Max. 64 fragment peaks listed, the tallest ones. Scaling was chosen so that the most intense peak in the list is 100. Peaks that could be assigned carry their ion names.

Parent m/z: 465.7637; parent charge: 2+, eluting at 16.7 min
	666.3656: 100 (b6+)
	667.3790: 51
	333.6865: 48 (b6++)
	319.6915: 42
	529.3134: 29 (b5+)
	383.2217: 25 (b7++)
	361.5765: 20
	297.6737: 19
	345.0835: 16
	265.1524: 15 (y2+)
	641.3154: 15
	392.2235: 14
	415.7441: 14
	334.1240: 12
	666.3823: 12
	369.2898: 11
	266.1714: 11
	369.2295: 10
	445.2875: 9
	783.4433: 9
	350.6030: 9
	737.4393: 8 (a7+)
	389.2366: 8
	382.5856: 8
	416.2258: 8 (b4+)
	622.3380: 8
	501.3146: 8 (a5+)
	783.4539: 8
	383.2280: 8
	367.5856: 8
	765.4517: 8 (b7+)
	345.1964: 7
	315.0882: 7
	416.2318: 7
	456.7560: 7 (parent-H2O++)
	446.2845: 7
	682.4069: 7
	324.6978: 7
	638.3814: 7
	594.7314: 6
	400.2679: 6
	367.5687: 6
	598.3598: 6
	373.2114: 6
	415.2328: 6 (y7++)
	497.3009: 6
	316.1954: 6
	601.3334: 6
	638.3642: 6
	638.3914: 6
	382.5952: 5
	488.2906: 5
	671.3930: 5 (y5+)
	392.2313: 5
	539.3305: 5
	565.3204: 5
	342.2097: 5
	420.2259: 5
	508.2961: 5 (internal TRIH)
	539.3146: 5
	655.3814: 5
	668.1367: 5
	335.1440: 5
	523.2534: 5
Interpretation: TGTRIHVF
Reliability: 0.98
Modifications: none; Bond coverage: 6 of 7; Taxon: Mus musculus; Stretches of unproven order: G2-T3

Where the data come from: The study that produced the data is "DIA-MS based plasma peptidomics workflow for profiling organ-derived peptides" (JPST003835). Sample: Mus musculus. The sample: material: plasma; extract: endogenous peptide extract. No protease digestion was performed before the peptides were measured. The measurements were made on timsTOF HT.